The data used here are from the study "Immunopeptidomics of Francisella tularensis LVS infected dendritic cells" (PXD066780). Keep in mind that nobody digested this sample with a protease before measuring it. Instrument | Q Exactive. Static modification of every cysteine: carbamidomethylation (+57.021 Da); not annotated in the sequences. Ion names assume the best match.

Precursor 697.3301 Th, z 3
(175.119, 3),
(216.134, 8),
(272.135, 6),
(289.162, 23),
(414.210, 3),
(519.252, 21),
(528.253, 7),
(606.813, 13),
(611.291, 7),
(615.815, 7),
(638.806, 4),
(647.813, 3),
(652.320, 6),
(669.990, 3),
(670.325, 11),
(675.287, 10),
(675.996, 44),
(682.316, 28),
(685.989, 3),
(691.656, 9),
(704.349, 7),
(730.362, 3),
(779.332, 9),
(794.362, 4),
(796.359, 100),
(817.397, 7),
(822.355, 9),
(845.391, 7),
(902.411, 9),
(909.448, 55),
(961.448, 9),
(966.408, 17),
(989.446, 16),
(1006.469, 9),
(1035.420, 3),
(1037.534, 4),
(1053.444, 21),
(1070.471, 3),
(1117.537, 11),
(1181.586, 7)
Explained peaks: 175.12 = y1 | 289.16 = y2 | 519.25 = y4 | 682.32 = y5 | 796.36 = y6 | 909.45 = y7 | 1037.53 = y8 | 1181.59 = y10 | 414.21 = b4 | 528.25 = b5 | 675.29 = b6 | 822.36 = b7 | 966.41 = b9 | 1053.44 = b10 | 647.81 = b12^2 | 272.14 = y2-17 | 779.33 = y6-17 | 611.29 = b6-64 | 845.39 = b8-64 | 902.41 = b9-64 | 989.45 = b10-64 | 1117.54 = b11-64 | 638.81 = b12-18^2 | 794.36 = a7 | 676.00 = precursor-64^3 | 691.66 = precursor-17^3 | 216.13 = internal-SK
Proposed sequence: AARDNM(ox)FSGSKINYTENR
Match probability: 99%
PTMs: oxidation on M6; Molecular formula: C86H136N28O31S; Mass error: +1.8 ppm; Explained intensity: 84%; Bonds covered: 13 of 17; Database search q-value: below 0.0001; Protein: Glucose-6-phosphate isomerase (Gpi, P06745); Position in protein: 79-96; Protein's organism: Mus musculus; Observed mass: 2088.968 Da; Order taken from the database: A1-D4, T15-E16